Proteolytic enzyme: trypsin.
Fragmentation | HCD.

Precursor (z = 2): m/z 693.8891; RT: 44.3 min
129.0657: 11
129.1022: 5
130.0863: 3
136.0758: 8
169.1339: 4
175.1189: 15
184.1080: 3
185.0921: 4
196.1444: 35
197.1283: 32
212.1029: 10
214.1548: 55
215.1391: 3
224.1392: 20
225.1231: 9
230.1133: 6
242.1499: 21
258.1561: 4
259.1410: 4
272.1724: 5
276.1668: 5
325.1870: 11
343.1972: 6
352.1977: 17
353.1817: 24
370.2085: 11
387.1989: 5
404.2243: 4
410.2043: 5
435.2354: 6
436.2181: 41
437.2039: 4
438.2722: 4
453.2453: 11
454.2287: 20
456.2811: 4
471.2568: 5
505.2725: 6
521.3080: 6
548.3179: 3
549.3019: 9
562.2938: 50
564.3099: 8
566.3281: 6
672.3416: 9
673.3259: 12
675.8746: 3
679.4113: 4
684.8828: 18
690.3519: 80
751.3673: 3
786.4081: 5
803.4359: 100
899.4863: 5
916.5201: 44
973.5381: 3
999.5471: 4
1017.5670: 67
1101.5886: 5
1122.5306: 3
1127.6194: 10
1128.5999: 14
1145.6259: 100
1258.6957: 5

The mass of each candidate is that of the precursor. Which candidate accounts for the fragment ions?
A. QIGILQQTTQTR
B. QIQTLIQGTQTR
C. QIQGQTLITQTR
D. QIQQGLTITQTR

Answer: B
Matched ions (b and y): 7 for A, 13 for B, 9 for C and 9 for D.

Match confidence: 99%
Annotation: 175.1189 y1, 197.1283 internal TL-H2O, 212.1029 internal QT-H2O, 214.1548 a2, 215.1391 internal TL, 224.1392 b2-H2O, 225.1231 b2-NH3, 230.1133 internal QT, 242.1499 b2, 258.1561 y2-H2O, 259.1410 y2-NH3, 276.1668 y2, 325.1870 internal IQT-H2O, 343.1972 internal IQT, 352.1977 b3-H2O, 353.1817 b3-NH3, 370.2085 b3, 387.1989 y3-NH3, 404.2243 y3, 453.2453 b4-H2O, 454.2287 b4-NH3, 456.2811 internal IQTL, 471.2568 b4, 505.2725 y4, 562.2938 y5, 564.3099 y10-H2O++, 566.3281 b5-H2O, 672.3416 y6-H2O, 673.3259 y6-NH3, 679.4113 b6-H2O, 684.8828 parent-H2O++, 690.3519 y6, 786.4081 y7-NH3, 803.4359 y7, 899.4863 y8-NH3, 916.5201 y8, 1017.5670 y9, 1127.6194 y10-H2O, 1128.5999 y10-NH3, 1145.6259 y10